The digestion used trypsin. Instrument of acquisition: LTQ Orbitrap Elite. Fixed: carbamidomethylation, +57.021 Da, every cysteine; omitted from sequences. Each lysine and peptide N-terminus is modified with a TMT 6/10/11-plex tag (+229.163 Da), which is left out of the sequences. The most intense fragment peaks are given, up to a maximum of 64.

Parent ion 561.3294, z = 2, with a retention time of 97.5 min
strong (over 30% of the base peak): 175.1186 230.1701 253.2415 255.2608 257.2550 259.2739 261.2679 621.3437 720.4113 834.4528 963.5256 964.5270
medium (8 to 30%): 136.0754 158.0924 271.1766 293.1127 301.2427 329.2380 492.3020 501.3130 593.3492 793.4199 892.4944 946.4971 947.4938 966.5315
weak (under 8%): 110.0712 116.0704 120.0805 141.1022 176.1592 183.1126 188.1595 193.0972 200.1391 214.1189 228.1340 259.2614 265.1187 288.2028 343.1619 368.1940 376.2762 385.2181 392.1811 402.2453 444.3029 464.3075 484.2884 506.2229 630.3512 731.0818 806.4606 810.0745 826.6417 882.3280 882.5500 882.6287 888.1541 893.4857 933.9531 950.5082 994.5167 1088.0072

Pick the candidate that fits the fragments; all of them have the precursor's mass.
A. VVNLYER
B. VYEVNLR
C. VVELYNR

(B)
For the b and y ions, the match counts are 3 for A, 11 for B and 3 for C.

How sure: 99%
Ion assignments: 175.1186 (y1 +R); 288.2028 (y2 +L); 402.2453 (y3 +N); 501.3130 (y4 +V); 630.3512 (y5 +E); 793.4199 (y6 +Y); 329.2380 (b1 +V); 492.3020 (b2 +Y); 621.3437 (b3 +E); 720.4113 (b4 +V); 834.4528 (b5 +N); 158.0924 (y1-NH3); 271.1766 (y2-NH3); 385.2181 (y3-NH3); 484.2884 (y4-NH3); 301.2427 (a1); 464.3075 (a2); 593.3492 (a3); 806.4606 (a5); 343.1619 (int(EVN)); 392.1811 (int(YEV)); 506.2229 (int(YEVN)); 136.0754 (immonium Y); 230.1701 (tag ion)